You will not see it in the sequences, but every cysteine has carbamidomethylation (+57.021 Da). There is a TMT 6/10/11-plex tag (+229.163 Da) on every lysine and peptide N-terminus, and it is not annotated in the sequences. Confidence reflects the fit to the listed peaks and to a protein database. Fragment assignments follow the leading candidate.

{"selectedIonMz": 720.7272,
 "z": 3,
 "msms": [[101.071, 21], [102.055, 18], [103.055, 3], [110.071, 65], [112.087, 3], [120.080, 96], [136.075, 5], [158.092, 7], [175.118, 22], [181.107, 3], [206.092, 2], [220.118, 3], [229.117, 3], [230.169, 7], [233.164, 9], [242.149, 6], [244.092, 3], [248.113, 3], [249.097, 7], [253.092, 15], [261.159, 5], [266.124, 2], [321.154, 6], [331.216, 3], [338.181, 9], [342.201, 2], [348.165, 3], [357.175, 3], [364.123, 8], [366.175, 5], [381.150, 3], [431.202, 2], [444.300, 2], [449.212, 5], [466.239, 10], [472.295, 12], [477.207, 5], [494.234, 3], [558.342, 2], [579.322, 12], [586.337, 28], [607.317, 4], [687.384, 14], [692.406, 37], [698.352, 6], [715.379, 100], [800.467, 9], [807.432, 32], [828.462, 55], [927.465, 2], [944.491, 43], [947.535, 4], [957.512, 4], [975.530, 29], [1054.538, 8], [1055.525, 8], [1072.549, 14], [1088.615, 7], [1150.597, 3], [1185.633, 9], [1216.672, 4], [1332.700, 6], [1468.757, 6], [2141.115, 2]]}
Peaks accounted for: 175.118 (y1 +R); 338.181 (y2 +Y); 466.239 (y3 +Q); 579.322 (y4 +L); 692.406 (y5 +L); 807.432 (y6 +D); 944.491 (y7 +H); 1072.549 (y8 +Q); 1185.633 (y9 +L); 1332.700 (y10 +F); 472.295 (b2 +EL); 586.337 (b3 +N); 715.379 (b4 +E); 828.462 (b5 +I); 975.530 (b6 +F); 1088.615 (b7 +L); 1216.672 (b8 +Q); 1468.757 (b10 +HD); 158.092 (y1-NH3); 321.154 (y2-NH3); 449.212 (y3-NH3); 927.465 (y7-NH3); 1054.538 (y8-H2O); 1055.525 (y8-NH3); 698.352 (b4-NH3); 957.512 (b6-H2O); 331.216 (a1); 444.300 (a2); 558.342 (a3); 687.384 (a4); 800.467 (a5); 947.535 (a6); 229.117 (int DL); 233.164 (int IF-CO); 242.149 (int LQ); 244.092 (int NE); 253.092 (int HD); 261.159 (int IF); 266.124 (int QH); 342.201 (int DLL); 357.175 (int LNE); 366.175 (int HDL); 381.150 (int QHD); 494.234 (int LQHD); 101.071 (imm Q); 102.055 (imm E); 110.071 (imm H); 112.087 (imm R-NH3); 120.080 (imm F); 136.075 (imm Y); 230.169 (tag ion)
Suggested sequence: ELNEIFLQHDLLQYR
Confidence: 0.99
Other candidates: none
Mods: only the fixed ones
Chemical formula: C96[13C]4H155N24[15N]O28
Monoisotopic mass: 2159.1578 Da
Precursor mass error: +0.9 ppm
Intensity explained: 94%
Bonds covered: 13 of 14
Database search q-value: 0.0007
Protein: Creatinase (NEMVEDRAFT_v1g166808, A7S5W0)
Location: 281-295
Species: Nematostella vectensis
Observed mass: 2159.160 Da

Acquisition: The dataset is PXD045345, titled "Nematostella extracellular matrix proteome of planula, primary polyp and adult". Material from Nematostella vectensis was analysed. Sample conditions: material: decellularized mesoglea (extracellular matrix). Digestion protease: trypsin. Data were collected on Q Exactive.